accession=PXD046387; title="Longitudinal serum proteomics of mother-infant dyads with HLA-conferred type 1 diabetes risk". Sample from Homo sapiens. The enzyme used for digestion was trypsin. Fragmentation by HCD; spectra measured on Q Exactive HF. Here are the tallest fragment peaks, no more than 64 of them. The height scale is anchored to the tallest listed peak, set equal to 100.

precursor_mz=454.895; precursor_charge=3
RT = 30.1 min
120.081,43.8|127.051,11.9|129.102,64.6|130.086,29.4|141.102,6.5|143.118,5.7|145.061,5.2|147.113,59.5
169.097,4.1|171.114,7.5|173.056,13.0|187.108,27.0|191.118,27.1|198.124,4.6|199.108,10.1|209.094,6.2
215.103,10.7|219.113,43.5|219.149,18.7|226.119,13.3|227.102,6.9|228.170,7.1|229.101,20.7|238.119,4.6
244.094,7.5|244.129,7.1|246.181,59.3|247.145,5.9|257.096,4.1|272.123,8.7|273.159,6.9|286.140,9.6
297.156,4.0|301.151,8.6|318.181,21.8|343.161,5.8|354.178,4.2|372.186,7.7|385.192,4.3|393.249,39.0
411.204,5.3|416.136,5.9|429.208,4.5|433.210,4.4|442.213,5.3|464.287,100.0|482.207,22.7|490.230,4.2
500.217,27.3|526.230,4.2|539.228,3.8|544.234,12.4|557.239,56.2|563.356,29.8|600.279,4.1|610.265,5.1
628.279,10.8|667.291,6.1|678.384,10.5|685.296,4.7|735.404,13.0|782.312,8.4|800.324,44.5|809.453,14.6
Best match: C[Pyro-carbamidomethyl]LKDGAGDVAFVK
ID confidence: favoured, 75%
Could also be: anything else (outside chance, 25%)
Measured neutral mass: 1361.663 Da
Ions assigned: 120.081 Imm-F, 129.102 y1-H2O, 130.086 y1-NH3, 143.118 internal VA-CO, 145.061 internal DG-CO, 147.113 y1, 171.114 internal VA, 173.056 internal DG, 187.108 internal DV-CO, 191.118 internal AF-CO, 215.103 internal DV, 219.113 internal AF, 219.149 internal FV-CO, 228.170 y2-H2O, 229.101 a2, 244.094 internal DGA, 244.129 internal KD, 246.181 y2, 247.145 internal FV, 257.096 b2, 272.123 internal GDV, 286.140 internal DVA, 301.151 internal KDG, 318.181 internal VAF, 343.161 internal AGDV, 372.186 internal KDGA, 385.192 b3, 393.249 y3, 433.210 internal DVAF, 464.287 y4, 482.207 b4-H2O, 500.217 b4, 539.228 b5-H2O, 557.239 b5, 563.356 y5, 600.279 b12-NH3++, 610.265 b6-H2O, 628.279 b6, 667.291 b7-H2O, 678.384 y6, 685.296 b7, 735.404 y7, 782.312 b8-H2O, 800.324 b8